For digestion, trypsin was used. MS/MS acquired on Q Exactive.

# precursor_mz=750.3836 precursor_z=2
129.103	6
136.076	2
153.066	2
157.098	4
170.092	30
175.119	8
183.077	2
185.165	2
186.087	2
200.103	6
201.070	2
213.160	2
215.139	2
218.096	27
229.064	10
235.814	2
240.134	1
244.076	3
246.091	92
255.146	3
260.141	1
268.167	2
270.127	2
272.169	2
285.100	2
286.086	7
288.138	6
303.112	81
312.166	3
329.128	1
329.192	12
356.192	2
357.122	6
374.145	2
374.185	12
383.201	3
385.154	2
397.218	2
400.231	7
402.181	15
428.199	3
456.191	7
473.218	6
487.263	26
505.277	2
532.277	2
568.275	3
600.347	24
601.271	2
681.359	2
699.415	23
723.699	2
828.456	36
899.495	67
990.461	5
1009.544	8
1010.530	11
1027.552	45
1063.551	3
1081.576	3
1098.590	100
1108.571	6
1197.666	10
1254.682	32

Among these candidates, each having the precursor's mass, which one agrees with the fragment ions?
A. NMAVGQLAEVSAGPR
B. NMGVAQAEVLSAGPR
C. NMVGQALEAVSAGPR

B, sequence NMGVAQAEVLSAGPR. Matches (b and y ions) = 11 for A, 18 for B and 11 for C.

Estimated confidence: 99%
Explained peaks: 1098.590 is y11, 246.091 is b2, 303.112 is b3, 899.495 is y9, 1027.552 is y10, 828.456 is y8, 1254.682 is y13, 218.096 is a2, 487.263 is y5, 600.347 is y6, 699.415 is y7, 402.181 is b4, 374.185 is a4, 329.192 is y3, 1010.530 is y10-NH3, 1197.666 is y12, 229.064 is b2-NH3, 1009.544 is y10-H2O, 175.119 is y1, 286.086 is b3-NH3, 400.231 is y4, 456.191 is b5-NH3, 288.138 is int. MGV, 200.103 is int. AQ, 129.103 is int. GV-CO, 473.218 is b5, 157.098 is int. GV, 383.201 is y4-NH3, 255.146 is y2-NH3, 312.166 is y3-NH3, 356.192 is int. GVAQ, 285.100 is b3-H2O, 385.154 is b4-NH3, 213.160 is int. VL, 505.277 is y10-H2O^2, 601.271 is b6, 185.165 is int. VL-CO, 272.169 is y2